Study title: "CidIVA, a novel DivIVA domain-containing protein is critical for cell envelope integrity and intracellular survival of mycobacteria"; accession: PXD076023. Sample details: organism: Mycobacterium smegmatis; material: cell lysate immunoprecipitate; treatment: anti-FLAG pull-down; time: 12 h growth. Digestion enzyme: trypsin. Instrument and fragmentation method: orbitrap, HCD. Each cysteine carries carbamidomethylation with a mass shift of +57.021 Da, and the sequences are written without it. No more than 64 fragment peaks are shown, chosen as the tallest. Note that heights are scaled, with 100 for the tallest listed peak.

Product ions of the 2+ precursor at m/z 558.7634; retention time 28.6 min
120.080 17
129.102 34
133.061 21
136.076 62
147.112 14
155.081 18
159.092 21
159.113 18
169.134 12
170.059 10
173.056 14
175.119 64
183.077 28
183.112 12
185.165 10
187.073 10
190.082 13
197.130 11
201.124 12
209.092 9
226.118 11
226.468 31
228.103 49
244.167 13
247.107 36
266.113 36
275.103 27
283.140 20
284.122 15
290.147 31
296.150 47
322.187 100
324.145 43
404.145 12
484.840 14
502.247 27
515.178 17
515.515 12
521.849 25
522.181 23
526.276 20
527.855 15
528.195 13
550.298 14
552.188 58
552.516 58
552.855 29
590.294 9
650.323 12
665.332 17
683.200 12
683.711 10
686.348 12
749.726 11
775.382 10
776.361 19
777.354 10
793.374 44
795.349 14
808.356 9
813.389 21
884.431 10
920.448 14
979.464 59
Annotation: 175.119 [y1]; 322.187 [y2]; 550.298 [y4]; 665.332 [y5]; 793.374 [y6]; 979.464 [y7]; 324.145 [b2]; 284.122 [b4++]; 795.349 [b6]; 775.382 [y6-H2O]; 776.361 [y6-NH3]; 296.150 [a2]; 120.080 [imm F]; 159.092 [imm W]
Candidates:
#1 HWQDLDFR	secure
Theoretical neutral mass: 1115.5148 Da
Backbone bonds with an ion: 6 of 7
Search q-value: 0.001